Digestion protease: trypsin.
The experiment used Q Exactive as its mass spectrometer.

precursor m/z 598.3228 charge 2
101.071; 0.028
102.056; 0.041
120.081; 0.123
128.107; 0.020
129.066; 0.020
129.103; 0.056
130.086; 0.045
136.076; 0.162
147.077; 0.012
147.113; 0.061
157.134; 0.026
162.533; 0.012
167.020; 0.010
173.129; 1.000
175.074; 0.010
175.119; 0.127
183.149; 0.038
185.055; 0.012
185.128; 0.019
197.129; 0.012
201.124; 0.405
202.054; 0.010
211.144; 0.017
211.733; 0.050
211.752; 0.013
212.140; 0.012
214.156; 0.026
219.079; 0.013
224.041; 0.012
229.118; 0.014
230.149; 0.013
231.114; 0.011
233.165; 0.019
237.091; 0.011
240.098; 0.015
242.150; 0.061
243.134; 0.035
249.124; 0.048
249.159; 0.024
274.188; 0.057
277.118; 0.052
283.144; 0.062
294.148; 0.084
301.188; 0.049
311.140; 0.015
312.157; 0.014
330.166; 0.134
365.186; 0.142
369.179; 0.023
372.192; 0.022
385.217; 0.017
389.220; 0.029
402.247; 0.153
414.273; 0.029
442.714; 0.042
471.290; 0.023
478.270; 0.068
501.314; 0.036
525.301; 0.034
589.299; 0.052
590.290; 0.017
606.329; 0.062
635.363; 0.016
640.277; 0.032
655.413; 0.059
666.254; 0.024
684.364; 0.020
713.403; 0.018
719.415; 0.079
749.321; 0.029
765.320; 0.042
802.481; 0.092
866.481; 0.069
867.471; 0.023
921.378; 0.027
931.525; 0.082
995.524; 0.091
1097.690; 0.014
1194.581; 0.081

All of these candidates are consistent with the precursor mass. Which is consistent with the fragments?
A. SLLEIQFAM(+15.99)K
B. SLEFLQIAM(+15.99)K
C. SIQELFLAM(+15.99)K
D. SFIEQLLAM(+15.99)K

B, namely SLEFLQIAM(+15.99)K. The counts of b and y ions that match are 5 for A, 10 for B, 7 for C and 5 for D.

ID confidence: 99%
Annotation:
y1 147.113
y2 294.148
y3 365.186
y4 478.270
y5 606.329
y6 719.415
y7 866.481
y8 995.524
b2 201.124
b3 330.166
y1-H2O 129.103
y1-NH3 130.086
y2-CH4SO 230.149
y3-CH4SO 301.188
y4-CH4SO 414.273
y5-NH3 589.299
y6-CH4SO 655.413
y7-CH4SO 802.481
y8-CH4SO 931.525
b3-H2O 312.157
a2 173.129
int IA-CO 157.134
int IA 185.128
int LQ-CO 214.156
int AM(+15.99) 219.079
int LQ 242.150
int LE 243.134
int EF-CO 249.124
int EF 277.118
int FLQ 389.220
Imm-Q 101.071
Imm-E 102.056
Imm-F 120.081